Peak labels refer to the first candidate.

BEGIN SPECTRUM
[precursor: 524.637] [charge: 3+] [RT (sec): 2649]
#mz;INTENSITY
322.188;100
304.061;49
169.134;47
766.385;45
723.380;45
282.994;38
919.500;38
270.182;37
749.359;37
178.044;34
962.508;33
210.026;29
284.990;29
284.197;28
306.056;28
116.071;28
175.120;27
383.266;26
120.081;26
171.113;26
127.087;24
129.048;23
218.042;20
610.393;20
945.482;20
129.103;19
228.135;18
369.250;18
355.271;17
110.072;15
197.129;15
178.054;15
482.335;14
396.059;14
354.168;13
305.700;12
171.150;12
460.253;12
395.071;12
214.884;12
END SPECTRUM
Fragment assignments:
175.120: y(1) +R
322.188: y(2) +F
766.385: y(6)
962.508: y(8) +PV
171.113: b(2) +IG
284.197: b(3) +L
383.266: b(4) +V
482.335: b(5) +V
610.393: b(6) +Q
749.359: y(6)-NH3
945.482: y(8)-NH3
355.271: a(4)
270.182: int GLV
369.250: int GLVV
120.081: immonium F
Top hit: IGLVVQPVAK[Carbamyl]SDFR
Conf.: 90%
Lower-ranked matches: none close
Elemental formula: C71H118N20O20; Calculated monoisotopic mass: 1570.8831 Da; Explained intensity: 44%; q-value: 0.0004; From protein: Putative Heavy metal efflux system, membrane fusion protein (NITINOP_2329, A0A0S4KTE6); Position in protein: 75-88; Observed mass: 1570.889 Da; Order taken from the database: I1-G2, P7-V8, A9-D12

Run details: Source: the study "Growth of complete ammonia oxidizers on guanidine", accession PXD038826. The sample analysed here came from Candidatus Nitrospira inopinata. enzyme=trypsin. Fragmentation by HCD; spectra measured on Q Exactive HF.